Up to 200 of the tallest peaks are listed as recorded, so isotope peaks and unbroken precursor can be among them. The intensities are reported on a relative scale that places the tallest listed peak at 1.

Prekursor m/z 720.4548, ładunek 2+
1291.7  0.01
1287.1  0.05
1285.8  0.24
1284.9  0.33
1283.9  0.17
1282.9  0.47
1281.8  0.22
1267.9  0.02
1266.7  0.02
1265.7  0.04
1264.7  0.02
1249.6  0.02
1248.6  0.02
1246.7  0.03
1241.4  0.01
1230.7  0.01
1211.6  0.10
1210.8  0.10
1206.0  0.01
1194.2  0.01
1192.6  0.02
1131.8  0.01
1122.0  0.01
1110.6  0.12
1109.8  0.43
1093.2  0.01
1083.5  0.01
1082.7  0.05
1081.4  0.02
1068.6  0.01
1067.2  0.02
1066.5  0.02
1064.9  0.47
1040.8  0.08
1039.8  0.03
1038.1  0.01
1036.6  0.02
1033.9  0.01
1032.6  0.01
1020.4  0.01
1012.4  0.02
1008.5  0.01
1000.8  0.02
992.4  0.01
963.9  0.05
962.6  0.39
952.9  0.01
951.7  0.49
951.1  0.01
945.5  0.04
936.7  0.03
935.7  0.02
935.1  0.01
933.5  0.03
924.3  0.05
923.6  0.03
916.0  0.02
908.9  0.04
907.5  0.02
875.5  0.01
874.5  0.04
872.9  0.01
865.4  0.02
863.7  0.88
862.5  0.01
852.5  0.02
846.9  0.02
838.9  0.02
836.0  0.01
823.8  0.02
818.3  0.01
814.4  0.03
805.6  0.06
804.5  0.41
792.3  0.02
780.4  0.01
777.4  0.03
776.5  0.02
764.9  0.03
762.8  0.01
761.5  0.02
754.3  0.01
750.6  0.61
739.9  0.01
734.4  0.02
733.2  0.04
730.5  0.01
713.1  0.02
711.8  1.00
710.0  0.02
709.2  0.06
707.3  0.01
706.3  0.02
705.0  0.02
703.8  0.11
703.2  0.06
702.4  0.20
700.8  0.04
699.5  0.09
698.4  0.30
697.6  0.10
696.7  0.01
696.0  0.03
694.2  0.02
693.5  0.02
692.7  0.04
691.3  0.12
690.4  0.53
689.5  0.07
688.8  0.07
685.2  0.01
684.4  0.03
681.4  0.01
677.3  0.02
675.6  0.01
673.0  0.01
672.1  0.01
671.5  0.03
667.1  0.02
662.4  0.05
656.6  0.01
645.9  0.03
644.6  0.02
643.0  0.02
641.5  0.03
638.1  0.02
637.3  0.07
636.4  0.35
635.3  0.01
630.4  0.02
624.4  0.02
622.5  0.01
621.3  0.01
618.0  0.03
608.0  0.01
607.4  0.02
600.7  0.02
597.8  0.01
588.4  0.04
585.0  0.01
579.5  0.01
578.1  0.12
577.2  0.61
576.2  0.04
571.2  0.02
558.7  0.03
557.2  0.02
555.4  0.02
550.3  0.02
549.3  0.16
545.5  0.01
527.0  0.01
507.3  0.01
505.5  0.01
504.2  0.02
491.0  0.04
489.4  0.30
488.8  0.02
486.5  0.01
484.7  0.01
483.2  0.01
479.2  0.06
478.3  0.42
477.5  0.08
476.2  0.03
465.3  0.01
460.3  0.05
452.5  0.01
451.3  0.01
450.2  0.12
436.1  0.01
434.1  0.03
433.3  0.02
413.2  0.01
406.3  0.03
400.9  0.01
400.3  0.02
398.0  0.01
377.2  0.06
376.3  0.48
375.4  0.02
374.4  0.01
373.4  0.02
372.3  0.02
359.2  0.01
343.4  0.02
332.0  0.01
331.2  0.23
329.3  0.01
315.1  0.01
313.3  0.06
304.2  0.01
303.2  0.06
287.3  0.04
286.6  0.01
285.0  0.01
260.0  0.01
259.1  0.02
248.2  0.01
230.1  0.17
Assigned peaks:
711.8: precursor-18(2+)
863.7: y5
577.2: b3
750.6: y4
690.4: b4
951.7: b6
376.3: y1
1064.9: b7
1109.8: y7
478.3: b2
804.5: b5
962.6: y6
636.4: y3
489.4: y2
331.2: b1
549.3: a3
1110.6: y7 iso1
450.2: a2
691.3: b4 iso1
578.1: b3 iso1
637.3: y3 iso1
805.6: b5 iso1
303.2: a1
377.2: y1 iso1
479.2: b2 iso1
460.3: b2-18
933.5: b6-18
Interpretation: (tmt)-TFVLNFIK(tmt) 0.99
Error: -0.2 ppm
Bonds covered: 7 of 7
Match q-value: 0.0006
Source protein: Vitamin K-dependent protein C (PROC, P04070)
Protein positions: 357-364
Species: Homo sapiens

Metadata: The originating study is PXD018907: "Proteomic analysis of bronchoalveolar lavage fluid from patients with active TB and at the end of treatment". Taxonomy: Homo sapiens. BALF supernatant filtered, concentrated, albumin/IgG depleted, acetone precipitated, FASP trypsin digestion, TMT 10-plex labelling, pooled, C18 StageTip high-pH fractionation (10 fractions); nanoLC C18, Orbitrap Fusion Lumos, positive DDA SPS-MS3. Digestion enzyme: trypsin. Instrument: Orbitrap Fusion Lumos (fragmentation by CID). Fragments were measured at unit resolution, so match them within 0.5 m/z.